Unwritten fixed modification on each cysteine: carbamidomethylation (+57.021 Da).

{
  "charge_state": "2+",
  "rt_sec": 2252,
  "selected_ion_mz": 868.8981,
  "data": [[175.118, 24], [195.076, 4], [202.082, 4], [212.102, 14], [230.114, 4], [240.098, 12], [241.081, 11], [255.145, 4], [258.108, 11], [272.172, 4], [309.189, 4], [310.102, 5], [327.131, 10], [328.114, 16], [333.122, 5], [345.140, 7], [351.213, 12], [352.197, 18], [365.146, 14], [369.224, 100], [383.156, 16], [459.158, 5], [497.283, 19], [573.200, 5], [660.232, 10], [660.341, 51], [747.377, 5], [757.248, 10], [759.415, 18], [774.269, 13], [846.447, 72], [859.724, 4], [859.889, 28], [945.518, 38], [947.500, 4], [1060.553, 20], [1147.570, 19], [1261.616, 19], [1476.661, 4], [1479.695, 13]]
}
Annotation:
mz,ion
175.118,y1
202.082,int. NS
230.114,a2
240.098,b2-H2O
241.081,b2-NH3
255.145,y2-NH3
258.108,b2
272.172,y2
327.131,b3-H2O
328.114,b3-NH3
333.122,int. SMN
345.140,b3
351.213,y3-H2O
352.197,y3-NH3
369.224,y3
459.158,b4-NH3
497.283,y4
573.200,b5-NH3
660.232,b6-NH3
660.341,y5
759.415,y6
774.269,b7-H2O
846.447,y7
859.889,prec-H2O++
945.518,y8
1147.570,y10
1261.616,y11
1479.695,y13
Proposed sequence: QESMNSN(deam)VSVYQPPR (very high)
Formula: C72H113N21O27S | Mass error: -1.1 ppm | Intensity explained: 84% | Backbone bonds with an ion: 12 of 14 | Species: Homo sapiens | Precursor neutral mass: 1735.782 Da | Residues the ladder does not order: Q1-E2, S6-N7

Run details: The sample derives from Homo sapiens. Proteins were subjected to digestion with trypsin. Frag. method: HCD.